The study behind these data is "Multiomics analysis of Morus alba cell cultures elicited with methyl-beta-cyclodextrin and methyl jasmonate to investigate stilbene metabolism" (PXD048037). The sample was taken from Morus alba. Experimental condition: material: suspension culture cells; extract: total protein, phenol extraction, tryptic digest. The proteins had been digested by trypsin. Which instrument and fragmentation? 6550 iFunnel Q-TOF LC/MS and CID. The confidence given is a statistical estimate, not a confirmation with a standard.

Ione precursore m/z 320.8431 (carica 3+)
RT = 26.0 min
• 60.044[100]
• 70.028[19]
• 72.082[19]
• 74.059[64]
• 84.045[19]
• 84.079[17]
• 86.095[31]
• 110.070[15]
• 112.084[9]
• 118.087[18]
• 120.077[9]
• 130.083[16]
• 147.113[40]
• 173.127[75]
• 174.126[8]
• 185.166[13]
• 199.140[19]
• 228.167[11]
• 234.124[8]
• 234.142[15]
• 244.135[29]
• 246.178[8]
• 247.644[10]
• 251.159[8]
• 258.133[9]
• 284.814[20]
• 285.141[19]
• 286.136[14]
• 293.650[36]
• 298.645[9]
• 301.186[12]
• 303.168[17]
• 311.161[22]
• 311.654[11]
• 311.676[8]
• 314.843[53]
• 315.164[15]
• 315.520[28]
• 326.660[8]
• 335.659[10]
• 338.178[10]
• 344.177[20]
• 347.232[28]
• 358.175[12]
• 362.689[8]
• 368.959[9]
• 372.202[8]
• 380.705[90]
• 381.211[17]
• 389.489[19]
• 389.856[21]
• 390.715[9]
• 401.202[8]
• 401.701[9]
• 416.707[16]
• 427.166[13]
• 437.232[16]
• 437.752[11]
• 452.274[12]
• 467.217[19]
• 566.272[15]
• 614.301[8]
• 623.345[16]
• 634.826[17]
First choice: SIHEFTVK - very strong, 99%
Backbone bonds with an ion: 6 of 7
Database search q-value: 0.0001
Protein: Glutathione peroxidase (L484_025037, W9QT41)
Protein positions: 11-18
Residues whose order the peaks leave open: S1-I2
Annotation:
• 60.044[100] <a1>
• 70.028[19] <none>
• 72.082[19] <V immonium>
• 74.059[64] <y1++>
• 84.045[19] <E-H2O immonium>
• 84.079[17] <none>
• 86.095[31] <L/I immonium>
• 110.070[15] <H immonium>
• 112.084[9] <none>
• 118.087[18] <none>
• 120.077[9] <none>
• 130.083[16] <none>
• 147.113[40] <y1>
• 173.127[75] <a2>
• 174.126[8] <none>
• 185.166[13] <none>
• 199.140[19] <none>
• 228.167[11] <none>
• 234.124[8] <none>
• 234.142[15] <none>
• 244.135[29] <none>
• 246.178[8] <y2>
• 247.644[10] <none>
• 251.159[8] <none>
• 258.133[9] <none>
• 284.814[20] <none>
• 285.141[19] <none>
• 286.136[14] <none>
• 293.650[36] <none>
• 298.645[9] <b5-H2O++>
• 301.186[12] <none>
• 303.168[17] <y5-H2O++>
• 311.161[22] <none>
• 311.654[11] <none>
• 311.676[8] <none>
• 314.843[53] <precursor-H2O+++>
• 315.164[15] <precursor-NH3+++>
• 315.520[28] <none>
• 326.660[8] <none>
• 335.659[10] <none>
• 338.178[10] <b3>
• 344.177[20] <none>
• 347.232[28] <y3>
• 358.175[12] <b6++>
• 362.689[8] <none>
• 368.959[9] <none>
• 372.202[8] <none>
• 380.705[90] <y6++>
• 381.211[17] <none>
• 389.489[19] <none>
• 389.856[21] <none>
• 390.715[9] <none>
• 401.202[8] <none>
• 401.701[9] <none>
• 416.707[16] <none>
• 427.166[13] <none>
• 437.232[16] <none>
• 437.752[11] <none>
• 452.274[12] <none>
• 467.217[19] <b4>
• 566.272[15] <none>
• 614.301[8] <b5>
• 623.345[16] <y5>
• 634.826[17] <none>